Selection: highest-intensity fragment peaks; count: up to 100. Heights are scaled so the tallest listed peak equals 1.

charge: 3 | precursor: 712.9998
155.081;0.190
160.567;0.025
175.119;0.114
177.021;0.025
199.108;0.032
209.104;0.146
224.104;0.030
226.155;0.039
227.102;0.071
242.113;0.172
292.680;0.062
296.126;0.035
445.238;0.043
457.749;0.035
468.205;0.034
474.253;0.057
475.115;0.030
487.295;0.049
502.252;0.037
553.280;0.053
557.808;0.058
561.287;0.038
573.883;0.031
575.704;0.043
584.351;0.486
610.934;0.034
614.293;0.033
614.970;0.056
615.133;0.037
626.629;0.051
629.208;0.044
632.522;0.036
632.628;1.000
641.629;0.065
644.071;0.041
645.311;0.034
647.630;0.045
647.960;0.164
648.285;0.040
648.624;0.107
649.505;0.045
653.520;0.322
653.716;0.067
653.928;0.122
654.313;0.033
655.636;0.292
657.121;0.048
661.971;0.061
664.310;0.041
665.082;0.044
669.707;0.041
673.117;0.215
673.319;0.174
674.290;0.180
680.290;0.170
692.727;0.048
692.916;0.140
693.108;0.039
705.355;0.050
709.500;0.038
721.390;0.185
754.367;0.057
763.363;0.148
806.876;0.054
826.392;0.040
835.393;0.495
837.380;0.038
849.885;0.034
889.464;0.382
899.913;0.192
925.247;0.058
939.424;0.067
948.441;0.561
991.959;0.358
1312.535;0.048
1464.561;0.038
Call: GPSPEGSSSTESSPEHPPKSR
Confidence: 99%
Other candidates: n/a
Calculated monoisotopic mass: 2135.9720 Da
Precursor error: +2.6 ppm
Intensity explained: 49%
Bond coverage: 11 of 20
Source protein: Serine/arginine repetitive matrix protein 2 (SRRM2, Q9UQ35)
Position in protein: 1646-1666
Organism: Homo sapiens
Precursor neutral mass: 2135.978 Da
Residues the ladder does not order: G1-P2, S8-E11, P14-H16, P18-S20
Fragment assignments: 175.119 -> y1 +R, 487.295 -> y4 +PKS, 584.351 -> y5 +P, 292.680 -> y5++, 474.253 -> y8++ +PEH, 561.287 -> y10++ +SS, 763.363 -> y14++, 806.876 -> y15++ +S, 835.393 -> y16++ +G, 899.913 -> y17++ +E, 948.441 -> y18++ +P, 632.628 -> y18+++, 991.959 -> y19++ +S, 155.081 -> b2 +GP, 242.113 -> b3 +S, 468.205 -> b5 +PE, 754.367 -> y14-H2O++, 826.392 -> y16-H2O++, 939.424 -> y18-H2O++, 224.104 -> b3-H2O

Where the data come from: Organism: Homo sapiens. Sample conditions: strain: HEK293T; material: cells. Peptides were generated by digestion with trypsin. Tandem mass spectra were obtained by HCD.